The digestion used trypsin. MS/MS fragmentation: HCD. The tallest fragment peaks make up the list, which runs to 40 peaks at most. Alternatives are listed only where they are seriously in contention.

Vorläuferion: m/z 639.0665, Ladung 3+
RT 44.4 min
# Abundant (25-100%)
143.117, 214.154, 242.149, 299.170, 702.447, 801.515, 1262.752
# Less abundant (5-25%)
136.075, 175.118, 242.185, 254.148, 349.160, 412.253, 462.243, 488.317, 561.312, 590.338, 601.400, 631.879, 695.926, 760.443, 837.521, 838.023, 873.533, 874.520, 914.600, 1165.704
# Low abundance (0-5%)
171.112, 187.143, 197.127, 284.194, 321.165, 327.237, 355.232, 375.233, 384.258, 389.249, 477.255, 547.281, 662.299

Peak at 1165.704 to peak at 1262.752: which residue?
The step is 97.048; proline (P) has residue mass 97.053 and matches it.

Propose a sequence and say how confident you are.
(cam)-LAGLLKPGGHLVTLVTLR, high

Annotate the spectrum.
y1 at 175.118 | y3 at 389.249 | y4 at 488.317 | y5 at 601.400 | y6 at 702.447 | y7 at 801.515 | y8 at 914.600 | y11 at 1165.704 | y12 at 1262.752 | y12²⁺ at 631.879 | y13²⁺ at 695.926 | y16²⁺ at 837.521 | b1 at 171.112 | b2 at 242.149 | b3 at 299.170 | b4 at 412.253 | a1 at 143.117 | a2 at 214.154 | a4 at 384.258 | internal LK at 242.185 | internal GLL at 284.194 | internal PGGH at 349.160 | internal AGLL at 355.232 | internal PGGHL at 462.243 | internal PGGHLV at 561.312 | y16²⁺ iso1 at 838.023

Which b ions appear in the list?
b1, b2, b3 and b4.

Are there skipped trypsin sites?
Missed sites: 0.

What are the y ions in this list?
y1, y3, y4, y5, y6, y7, y8, y11, y12, y13 and y16.